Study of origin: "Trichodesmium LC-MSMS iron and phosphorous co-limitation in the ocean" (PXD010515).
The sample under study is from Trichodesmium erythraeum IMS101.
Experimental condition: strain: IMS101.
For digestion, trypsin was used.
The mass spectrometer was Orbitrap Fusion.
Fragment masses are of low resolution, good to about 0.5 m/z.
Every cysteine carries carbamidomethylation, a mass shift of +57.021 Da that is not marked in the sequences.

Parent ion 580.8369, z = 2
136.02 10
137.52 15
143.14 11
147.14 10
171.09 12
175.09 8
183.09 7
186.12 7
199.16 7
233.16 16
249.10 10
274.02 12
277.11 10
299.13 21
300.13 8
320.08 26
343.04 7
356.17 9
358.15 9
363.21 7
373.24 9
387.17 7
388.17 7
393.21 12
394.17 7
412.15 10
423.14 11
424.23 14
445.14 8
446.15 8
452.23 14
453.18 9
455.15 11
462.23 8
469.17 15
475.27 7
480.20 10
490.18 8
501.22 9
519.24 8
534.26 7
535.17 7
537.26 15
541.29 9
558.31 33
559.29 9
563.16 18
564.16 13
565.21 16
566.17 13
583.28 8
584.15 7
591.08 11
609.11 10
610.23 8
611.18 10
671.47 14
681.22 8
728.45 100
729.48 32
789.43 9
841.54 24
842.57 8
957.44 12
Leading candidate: GDFLGIGQLIK
Estimated probability: 0.99
Modifications: none
Formula: C54H89N13O15
Precursor mass error: -0.7 ppm
Intensity explained: 37%
Bonds covered: 7 of 10
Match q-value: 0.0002
Source protein: tRNA pseudouridine synthase B (truB, Q112N2)
Residues: 276-286
Species: Trichodesmium erythraeum
Order not fixed by the main ion series: G1-F3
Identified fragments: {"147.14": "y1", "373.24": "y3", "501.22": "y4", "558.31": "y5", "671.47": "y6", "728.45": "y7", "841.54": "y8", "320.08": "b3", "490.18": "b5", "541.29": "y5-NH3", "462.23": "a5", "559.29": "y5 13C", "729.48": "y7 13C", "842.57": "y8 13C"}